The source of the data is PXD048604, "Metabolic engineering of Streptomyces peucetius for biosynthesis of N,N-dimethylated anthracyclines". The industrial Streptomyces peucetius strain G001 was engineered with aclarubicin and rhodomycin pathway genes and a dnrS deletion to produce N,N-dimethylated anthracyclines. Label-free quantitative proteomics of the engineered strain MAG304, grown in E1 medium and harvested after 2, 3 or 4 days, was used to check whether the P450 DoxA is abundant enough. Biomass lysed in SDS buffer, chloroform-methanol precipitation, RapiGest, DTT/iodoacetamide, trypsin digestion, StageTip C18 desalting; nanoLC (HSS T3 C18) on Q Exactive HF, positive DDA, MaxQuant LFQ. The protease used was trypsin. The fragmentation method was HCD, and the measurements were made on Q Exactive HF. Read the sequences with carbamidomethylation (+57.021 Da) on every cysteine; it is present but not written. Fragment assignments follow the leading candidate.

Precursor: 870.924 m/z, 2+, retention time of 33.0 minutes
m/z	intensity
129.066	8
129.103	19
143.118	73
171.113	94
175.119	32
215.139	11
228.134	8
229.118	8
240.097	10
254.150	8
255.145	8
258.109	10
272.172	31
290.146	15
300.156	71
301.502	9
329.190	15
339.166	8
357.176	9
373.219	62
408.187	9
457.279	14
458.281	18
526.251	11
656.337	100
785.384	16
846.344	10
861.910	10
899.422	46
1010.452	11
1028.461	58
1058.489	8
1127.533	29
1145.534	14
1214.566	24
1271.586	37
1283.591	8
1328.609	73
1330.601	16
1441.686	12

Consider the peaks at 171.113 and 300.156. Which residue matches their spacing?
The gap comes to 129.043. The residue that fits is glutamate (E), residue mass 129.043.

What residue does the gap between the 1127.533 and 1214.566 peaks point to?
Gap 87.033: serine (S), residue mass 87.032.

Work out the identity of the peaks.
y1+ +R = 175.119, y2+ +P = 272.172, y3+ +T = 373.219, y6+ +PAD = 656.337, y7+ +E = 785.384, y8+ +N = 899.422, y9+ +E = 1028.461, y10+ +V = 1127.533, y11+ +S = 1214.566, y12+ +G = 1271.586, y13+ +G = 1328.609, y14+ +L = 1441.686, b2+ +AV = 171.113, b3+ +E = 300.156, y2-NH3+ = 255.145, y9-H2O+ = 1010.452, a2+ = 143.118, int. LGG = 228.134, int. VE = 229.118, int. ELGG = 357.176

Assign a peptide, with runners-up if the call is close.
AVELGGSVENEPADTPR, confident, 99%

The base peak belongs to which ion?
That peak, m/z 656.337, is y6+: the last 6 residues (PADTPR), charge 1+.

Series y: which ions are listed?
y1, y2, y3, y6, y7, y8, y9, y10, y11, y12, y13 and y14.